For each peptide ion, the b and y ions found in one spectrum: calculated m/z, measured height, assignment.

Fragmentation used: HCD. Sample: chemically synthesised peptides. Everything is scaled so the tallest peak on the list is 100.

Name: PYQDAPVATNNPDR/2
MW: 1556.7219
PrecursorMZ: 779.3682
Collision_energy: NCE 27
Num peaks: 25
175.119 5 y1
261.123 16 b2
387.199 7 y3
389.182 22 b3
492.249 4 y9^2
501.242 3 y4
504.209 20 b4
575.246 24 b5
585.281 4 y11^2
615.284 4 y5
649.310 4 y12^2
672.299 2 b6
716.332 10 y6
730.842 3 y13^2
771.367 5 b7
787.369 14 y7
842.404 2 b8
886.438 4 y8
983.490 100 y9
1054.528 22 y10
1169.555 26 y11
1171.538 2 b11
1297.613 20 y12
1383.618 1 b13
1460.676 4 y13

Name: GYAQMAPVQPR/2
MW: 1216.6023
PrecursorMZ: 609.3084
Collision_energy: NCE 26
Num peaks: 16
221.092 18 b2
272.172 16 y2
292.129 13 b3
298.679 6 y5^2
400.230 5 y3
420.188 8 b4
463.747 3 y8^2
499.299 2 y4
551.228 7 b5
596.352 100 y5
622.265 9 b6
667.389 71 y6
798.429 62 y7
926.488 16 y8
946.445 2 b9
997.525 7 y9

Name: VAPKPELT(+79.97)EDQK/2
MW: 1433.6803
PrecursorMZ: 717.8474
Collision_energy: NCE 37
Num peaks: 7
147.113 70 y1
171.113 49 b2
275.171 86 y2
390.198 34 y3
519.241 32 y4
668.313 45 y11^2
1039.434 100 y8

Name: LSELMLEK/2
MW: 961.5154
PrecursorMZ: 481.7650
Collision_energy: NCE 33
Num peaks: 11
147.113 27 y1
201.123 25 b2
276.155 28 y2
330.166 42 b3
389.239 42 y3
443.250 3 b4
520.280 36 y4
574.291 9 b5
633.364 40 y5
762.407 46 y6
849.439 100 y7

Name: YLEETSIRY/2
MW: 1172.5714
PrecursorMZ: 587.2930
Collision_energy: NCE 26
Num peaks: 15
182.081 3 y1
277.155 33 b2
338.182 5 y2
406.197 8 b3
449.219 3 y7^2
451.266 3 y3
496.756 5 b8^2
505.761 3 y8^2
535.240 4 b4
538.298 11 y4
639.346 18 y5
768.389 27 y6
897.431 100 y7
992.505 2 b8
1010.515 14 y8

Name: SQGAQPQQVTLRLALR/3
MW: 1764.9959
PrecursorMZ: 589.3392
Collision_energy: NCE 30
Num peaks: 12
175.119 2 y1
216.098 18 b2
273.119 7 b3
344.156 5 b4
421.782 2 y7^2
472.215 2 b5
535.346 2 y9^2
599.375 3 y10^2
647.901 87 y11^2
711.931 21 y12^2
747.449 12 y13^2
775.960 100 y14^2

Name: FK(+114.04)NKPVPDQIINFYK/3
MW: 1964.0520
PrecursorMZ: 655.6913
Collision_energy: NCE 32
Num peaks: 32
147.113 36 y1
310.176 39 y2
316.679 7 b4^2
342.689 4 y5^2
365.206 23 b5^2
390.214 34 b2
414.740 17 b6^2
457.245 27 y3
463.266 8 b7^2
504.257 42 b3
520.774 9 y8^2
569.301 73 y9^2
571.287 56 y4
584.809 18 b9^2
618.835 6 y10^2
632.351 29 b4
641.351 24 b10^2
684.372 94 y5
729.404 7 b5
731.409 16 y12^2
754.915 5 b12^2
788.430 13 y13^2
797.456 55 y6
828.473 94 b6
909.499 40 y14^2
909.981 11 b14^2
925.514 44 y7
1040.541 61 y8
1137.594 100 y9
1168.611 10 b9
1236.662 6 y10
1333.715 21 y11

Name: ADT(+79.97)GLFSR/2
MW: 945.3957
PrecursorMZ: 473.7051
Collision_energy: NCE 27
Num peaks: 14
175.119 8 y1
187.071 36 b2
261.655 3 y4^2
262.151 26 y2
290.166 2 y5^2
368.085 11 b3
409.219 100 y3
425.107 5 b4
438.187 3 y7^2
522.303 32 y4
538.191 4 b5
579.325 73 y5
760.339 10 y6
875.366 5 y7

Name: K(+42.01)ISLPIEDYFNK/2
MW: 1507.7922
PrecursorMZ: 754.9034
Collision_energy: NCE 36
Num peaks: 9
147.113 25 y1
261.156 61 y2
284.197 86 b2
371.229 100 b3
408.224 19 y3
571.287 30 y4
686.314 24 y5
1025.494 97 y8
1225.610 22 y10

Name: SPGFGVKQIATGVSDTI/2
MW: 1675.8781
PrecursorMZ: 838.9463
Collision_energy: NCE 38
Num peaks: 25
132.102 25 y1
185.092 41 b2
233.150 100 y2
242.114 67 b3
348.177 4 y3
389.182 20 b4
435.209 1 y4
446.203 20 b5
457.758 3 b9^2
493.277 4 b10^2
543.801 2 b11^2
545.272 48 b6
572.311 7 b12^2
621.846 2 b13^2
673.367 18 b7
692.346 2 y7
795.430 2 y16^2
801.425 33 b8
914.509 23 b9
985.547 17 b10
1086.594 6 b11
1132.621 3 y11
1143.616 20 b12
1242.684 6 b13
1444.743 2 b15

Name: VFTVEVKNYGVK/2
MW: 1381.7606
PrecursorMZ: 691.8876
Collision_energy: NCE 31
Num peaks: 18
147.113 53 y1
246.181 6 y2
247.144 67 b2
303.203 11 y3
348.192 53 b3
447.260 4 b4
466.266 10 y4
468.761 11 y8^2
518.295 31 y9^2
568.819 100 y10^2
576.303 14 b5
580.309 26 y5
642.353 71 y11^2
708.404 43 y6
807.472 51 y7
936.515 84 y8
1035.583 41 y9
1136.631 69 y10

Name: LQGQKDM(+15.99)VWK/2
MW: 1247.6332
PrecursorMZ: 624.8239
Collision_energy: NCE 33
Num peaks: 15
147.113 74 y1
242.150 72 b2
299.171 16 b3
333.192 93 y2
409.197 7 b7^2
427.230 9 b4
432.261 9 y3
504.253 17 y8^2
568.282 18 y9^2
579.296 25 y4
694.323 25 y5
817.387 15 b7
822.418 26 y6
916.456 25 b8
1007.498 100 y8

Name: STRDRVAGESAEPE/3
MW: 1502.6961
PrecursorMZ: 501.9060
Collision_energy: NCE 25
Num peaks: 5
245.113 46 y2
530.263 2 b10^2
565.781 9 b11^2
616.316 9 b5
630.302 100 b12^2